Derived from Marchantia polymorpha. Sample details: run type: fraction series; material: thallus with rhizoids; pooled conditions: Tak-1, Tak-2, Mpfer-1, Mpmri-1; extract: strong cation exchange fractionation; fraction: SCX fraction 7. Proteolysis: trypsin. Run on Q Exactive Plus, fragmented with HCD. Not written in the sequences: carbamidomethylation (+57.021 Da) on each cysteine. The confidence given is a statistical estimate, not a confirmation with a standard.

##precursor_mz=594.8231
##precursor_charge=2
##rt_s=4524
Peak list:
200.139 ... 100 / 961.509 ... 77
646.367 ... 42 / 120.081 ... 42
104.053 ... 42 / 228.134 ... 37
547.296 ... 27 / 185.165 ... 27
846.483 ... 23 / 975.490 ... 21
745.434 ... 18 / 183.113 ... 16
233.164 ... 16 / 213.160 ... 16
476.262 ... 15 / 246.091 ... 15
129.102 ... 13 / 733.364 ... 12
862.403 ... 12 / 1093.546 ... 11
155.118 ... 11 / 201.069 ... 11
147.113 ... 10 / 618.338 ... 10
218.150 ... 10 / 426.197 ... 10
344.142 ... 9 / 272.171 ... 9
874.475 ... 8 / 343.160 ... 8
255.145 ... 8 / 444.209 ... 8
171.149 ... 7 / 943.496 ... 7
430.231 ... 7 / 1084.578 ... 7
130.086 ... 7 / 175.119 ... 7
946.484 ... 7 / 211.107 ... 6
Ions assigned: 120.081 is imm(F), 175.119 is y1, 200.139 is a2, 211.107 is b2-NH3, 228.134 is b2, 255.145 is y2-NH3, 272.171 is y2, 343.160 is b3, 426.197 is b4-H2O, 444.209 is b4, 476.262 is y4, 547.296 is y5, 646.367 is y6, 745.434 is y7, 846.483 is y8, 943.496 is y9-H2O, 961.509 is y9
Assignment: NIDTVVAGFPR
Confidence: 99%
Mods: none | Formula: C53H85N15O16 | Theoretical neutral mass: 1187.6299 Da | Error: +1.5 ppm | Share of listed intensity explained: 59% | Backbone bonds with an ion: 8 of 10 | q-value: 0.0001